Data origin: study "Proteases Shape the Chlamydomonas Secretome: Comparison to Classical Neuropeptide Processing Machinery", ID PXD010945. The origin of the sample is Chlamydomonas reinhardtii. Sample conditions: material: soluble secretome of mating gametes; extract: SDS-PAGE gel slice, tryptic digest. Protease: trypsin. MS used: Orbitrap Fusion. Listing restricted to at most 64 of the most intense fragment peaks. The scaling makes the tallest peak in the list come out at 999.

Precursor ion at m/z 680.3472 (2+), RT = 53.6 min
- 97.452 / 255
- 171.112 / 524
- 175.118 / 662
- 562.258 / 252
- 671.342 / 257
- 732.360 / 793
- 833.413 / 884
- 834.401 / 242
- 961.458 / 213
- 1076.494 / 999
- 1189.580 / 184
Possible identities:
1. VAIDQTGINSADR [confident, 99%]
Modifications: none; Molecular formula: C55H94N18O22; Monoisotopic mass: 1358.6790 Da; Mass error: +0.6 ppm; Intensity explained: 91%; Protein: Peptidase M11 gametolysin domain-containing protein (CHLRE_03g201550v5, A8IXL8); Residues: 468-480; Taxon: Chlamydomonas reinhardtii
Labelled peaks: 1076.49: y10 | 833.41: y8 | 732.36: y7 | 175.12: y1 | 171.11: b2 | 671.34: parent-H2O^2 | 562.26: y5 | 961.46: y9 | 1189.58: y11